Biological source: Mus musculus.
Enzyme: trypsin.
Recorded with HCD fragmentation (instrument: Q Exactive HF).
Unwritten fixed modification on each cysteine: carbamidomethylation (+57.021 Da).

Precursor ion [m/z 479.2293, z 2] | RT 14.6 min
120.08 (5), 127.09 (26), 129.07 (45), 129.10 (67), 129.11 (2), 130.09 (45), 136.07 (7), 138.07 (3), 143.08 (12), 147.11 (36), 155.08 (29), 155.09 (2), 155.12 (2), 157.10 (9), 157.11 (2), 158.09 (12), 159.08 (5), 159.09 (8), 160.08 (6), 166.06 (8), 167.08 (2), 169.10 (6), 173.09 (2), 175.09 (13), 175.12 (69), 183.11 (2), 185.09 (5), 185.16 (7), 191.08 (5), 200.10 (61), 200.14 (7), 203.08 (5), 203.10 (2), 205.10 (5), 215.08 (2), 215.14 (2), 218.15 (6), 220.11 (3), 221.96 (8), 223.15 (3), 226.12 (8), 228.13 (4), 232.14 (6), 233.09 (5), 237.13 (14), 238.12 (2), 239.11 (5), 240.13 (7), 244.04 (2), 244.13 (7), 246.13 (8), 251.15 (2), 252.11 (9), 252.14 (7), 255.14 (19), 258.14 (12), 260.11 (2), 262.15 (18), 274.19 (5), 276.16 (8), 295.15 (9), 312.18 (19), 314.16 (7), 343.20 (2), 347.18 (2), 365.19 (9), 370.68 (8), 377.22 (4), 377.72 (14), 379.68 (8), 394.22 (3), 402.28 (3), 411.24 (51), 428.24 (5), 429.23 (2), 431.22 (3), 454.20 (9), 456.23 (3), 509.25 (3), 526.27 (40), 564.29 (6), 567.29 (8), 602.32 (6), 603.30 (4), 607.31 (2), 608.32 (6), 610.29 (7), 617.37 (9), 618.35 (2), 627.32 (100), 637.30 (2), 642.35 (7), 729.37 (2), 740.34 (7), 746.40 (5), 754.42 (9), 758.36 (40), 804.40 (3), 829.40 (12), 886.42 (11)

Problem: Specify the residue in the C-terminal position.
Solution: Arginine, R.

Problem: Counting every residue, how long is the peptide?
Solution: 9 residues in total.

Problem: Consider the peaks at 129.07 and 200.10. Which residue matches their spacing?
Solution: Delta = 71.03; match: alanine (A) (residue mass 71.04).

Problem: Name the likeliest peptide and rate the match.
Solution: AGAMTDVHR
Confidence: very strong, 99%

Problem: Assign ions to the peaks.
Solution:
  175.12 y_1 +R
  312.18 y_2 +H
  411.24 y_3 +V
  526.27 y_4 +D
  627.32 y_5 +T
  314.16 y_5^2
  758.36 y_6 +M
  379.68 y_6^2
  829.40 y_7 +A
  886.42 y_8 +G
  129.07 b_2 +AG
  200.10 b_3 +A
  157.11 y_1-H2O
  158.09 y_1-NH3
  295.15 y_2-NH3
  394.22 y_3-NH3
  509.25 y_4-NH3
  610.29 y_5-NH3
  740.34 y_6-H2O
  370.68 y_6-H2O^2
  175.09 internal-AM-CO
  203.08 internal-AM
  205.10 internal-MT-CO
  215.08 internal-MT-H2O
  233.09 internal-MT
  237.13 internal-VH
  260.11 internal-GAM
  129.11 imm R

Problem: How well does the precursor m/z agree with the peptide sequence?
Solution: With a calculated m/z of 479.2322, the error comes to -6.0 ppm.

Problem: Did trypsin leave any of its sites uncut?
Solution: Zero.

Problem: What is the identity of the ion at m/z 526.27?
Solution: Peak at m/z 526.27, assigned y_4: the last 4 residues (DVHR), charge 1+.